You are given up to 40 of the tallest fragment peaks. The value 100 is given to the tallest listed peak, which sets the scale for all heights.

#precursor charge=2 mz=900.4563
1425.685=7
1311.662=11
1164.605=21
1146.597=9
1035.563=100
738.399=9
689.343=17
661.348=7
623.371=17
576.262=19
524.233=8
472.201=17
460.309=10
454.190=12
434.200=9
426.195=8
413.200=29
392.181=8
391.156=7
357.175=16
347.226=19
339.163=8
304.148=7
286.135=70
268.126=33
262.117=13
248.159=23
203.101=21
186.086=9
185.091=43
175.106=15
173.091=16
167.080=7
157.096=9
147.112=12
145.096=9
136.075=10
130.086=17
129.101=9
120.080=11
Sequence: TTTANFEPSLDYIVTK - 99%
Modified residues: none
Precursor error: -0.5 ppm
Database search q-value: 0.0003
Residues the ladder does not order: A4-N5, P8-L10
Interpreted peaks: 120.080 imm F, 129.101 y1-H2O, 130.086 y1-NH3, 136.075 imm Y, 145.096 internal TA-CO, 147.112 y1, 173.091 internal TA, 175.106 a2, 185.091 b2-H2O, 186.086 internal AN, 203.101 b2, 248.159 y2, 262.117 internal NF, 286.135 b3-H2O, 304.148 b3, 347.226 y3, 357.175 b4-H2O, 391.156 internal NFE, 392.181 internal LDY, 413.200 internal PSLD, 434.200 internal TANF, 460.309 y4, 472.201 b5-NH3, 576.262 internal PSLDY, 623.371 y5, 689.343 internal PSLDYI, 738.399 y6, 1035.563 y9, 1146.597 y10-H2O, 1164.605 y10, 1311.662 y11

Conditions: The digesting enzyme was trypsin. Which instrument? Q Exactive. Where isotope peaks gave a fragment's charge, it was converted to its singly charged m/z.